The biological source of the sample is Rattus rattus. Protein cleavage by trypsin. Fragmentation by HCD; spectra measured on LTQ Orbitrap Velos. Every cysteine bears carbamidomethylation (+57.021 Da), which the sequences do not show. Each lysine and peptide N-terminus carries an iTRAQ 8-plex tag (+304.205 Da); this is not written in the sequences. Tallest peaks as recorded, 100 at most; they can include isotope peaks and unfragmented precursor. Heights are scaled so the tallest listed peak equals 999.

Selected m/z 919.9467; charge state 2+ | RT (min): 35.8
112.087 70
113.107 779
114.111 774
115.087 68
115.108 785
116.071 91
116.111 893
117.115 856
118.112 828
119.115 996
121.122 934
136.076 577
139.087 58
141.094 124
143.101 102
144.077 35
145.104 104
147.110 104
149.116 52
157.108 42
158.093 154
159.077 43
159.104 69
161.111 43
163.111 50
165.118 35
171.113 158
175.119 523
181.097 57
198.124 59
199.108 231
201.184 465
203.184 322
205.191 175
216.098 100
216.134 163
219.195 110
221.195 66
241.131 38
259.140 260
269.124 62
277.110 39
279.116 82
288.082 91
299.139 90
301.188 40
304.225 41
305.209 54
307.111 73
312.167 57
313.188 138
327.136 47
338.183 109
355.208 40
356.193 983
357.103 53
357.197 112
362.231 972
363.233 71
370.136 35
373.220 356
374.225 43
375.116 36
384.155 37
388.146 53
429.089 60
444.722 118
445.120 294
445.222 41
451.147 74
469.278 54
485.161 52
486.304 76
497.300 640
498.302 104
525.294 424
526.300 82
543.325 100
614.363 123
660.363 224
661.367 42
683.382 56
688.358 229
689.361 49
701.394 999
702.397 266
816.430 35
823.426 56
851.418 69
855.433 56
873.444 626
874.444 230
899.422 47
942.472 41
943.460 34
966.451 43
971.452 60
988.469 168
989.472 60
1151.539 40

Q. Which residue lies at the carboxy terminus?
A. Arginine, written R.

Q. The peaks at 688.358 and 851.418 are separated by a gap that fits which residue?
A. A difference of 163.060 is observed; it matches tyrosine (Y), residue mass 163.063.

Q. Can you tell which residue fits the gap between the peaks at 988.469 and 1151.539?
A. Measured gap 163.070 versus residue mass 163.063: a match to tyrosine (Y).

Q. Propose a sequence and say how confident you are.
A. GYYYN(+0.98)GDSAGLPTR
Confidence in the match: secure

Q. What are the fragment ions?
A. 112.087 imm R-NH3; 113.107 reporter; 114.111 reporter; 115.108 reporter; 116.111 reporter; 117.115 reporter; 118.112 reporter; 119.115 reporter; 121.122 reporter; 136.076 imm Y; 157.108 y1-H2O; 158.093 y1-NH3; 159.077 int. SA; 171.113 int. GL; 175.119 y1; 181.097 int. PT-H2O; 199.108 int. PT; 216.098 int. SAG; 259.140 y2-NH3; 288.082 int. N(+0.98)GD; 299.139 int. YY-CO; 305.209 whole tag; 327.136 int. YY; 355.208 y3-H2O; 356.193 y3-NH3; 357.197 y3-NH3 M+1; 362.231 b1; 363.233 b1 M+1; 373.220 y3; 374.225 y3 M+1; 375.116 int. N(+0.98)GDS; 451.147 int. YN(+0.98)GD; 469.278 y4-NH3; 486.304 y4; 497.300 a2; 498.302 a2 M+1; 525.294 b2; 526.300 b2 M+1; 543.325 y5; 614.363 y6; 660.363 a3; 661.367 a3 M+1; 683.382 y7-H2O; 688.358 b3; 689.361 b3 M+1; 701.394 y7; 702.397 y7 M+1; 823.426 a4; 851.418 b4; 855.433 y9-H2O; 873.444 y9; 874.444 y9 M+1; 966.451 b5; 971.452 y10-NH3; 988.469 y10; 989.472 y10 M+1; 1151.539 y11

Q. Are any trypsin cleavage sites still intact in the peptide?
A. It has none.